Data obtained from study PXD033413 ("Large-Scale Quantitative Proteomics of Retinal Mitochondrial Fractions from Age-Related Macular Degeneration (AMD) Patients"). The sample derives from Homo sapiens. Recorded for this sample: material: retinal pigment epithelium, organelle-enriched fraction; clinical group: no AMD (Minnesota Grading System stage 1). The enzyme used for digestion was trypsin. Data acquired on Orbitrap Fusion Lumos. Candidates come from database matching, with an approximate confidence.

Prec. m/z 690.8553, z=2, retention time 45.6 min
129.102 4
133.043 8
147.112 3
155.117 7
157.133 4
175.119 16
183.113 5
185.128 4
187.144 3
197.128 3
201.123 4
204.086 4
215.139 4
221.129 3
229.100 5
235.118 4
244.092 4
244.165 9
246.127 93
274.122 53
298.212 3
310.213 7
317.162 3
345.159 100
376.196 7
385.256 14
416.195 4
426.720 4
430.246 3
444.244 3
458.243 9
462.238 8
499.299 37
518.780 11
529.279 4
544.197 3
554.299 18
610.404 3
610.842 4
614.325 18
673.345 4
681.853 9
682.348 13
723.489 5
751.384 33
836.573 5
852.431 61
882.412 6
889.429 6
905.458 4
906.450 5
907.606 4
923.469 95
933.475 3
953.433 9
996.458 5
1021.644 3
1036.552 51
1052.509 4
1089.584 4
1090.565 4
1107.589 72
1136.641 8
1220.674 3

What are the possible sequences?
{"C(+57.02)LALATHDNPLR": 0.99}

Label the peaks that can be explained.
- 133.043: a1
- 157.133: int. LA-CO
- 175.119: y1
- 185.128: int. LA
- 246.127: a2
- 274.122: b2
- 298.212: int. LAL
- 317.162: a3
- 345.159: b3
- 376.196: y6^2+
- 385.256: y3
- 426.720: y7^2+
- 430.246: a4
- 458.243: b4
- 462.238: y8^2+
- 499.299: y4
- 518.780: y9^2+
- 529.279: b5
- 554.299: y10^2+
- 610.842: y11^2+
- 614.325: y5
- 681.853: p-H2O^2+
- 682.348: p-NH3^2+
- 751.384: y6
- 852.431: y7
- 882.412: b8
- 905.458: y8-H2O
- 906.450: y8-NH3
- 923.469: y8
- 996.458: b9
- 1036.552: y9
- 1089.584: y10-H2O
- 1090.565: y10-NH3
- 1107.589: y10
- 1220.674: y11

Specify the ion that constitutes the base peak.
The peak at m/z 345.159 comes from b3, that is, the first 3 residues (CLA), charge 1+.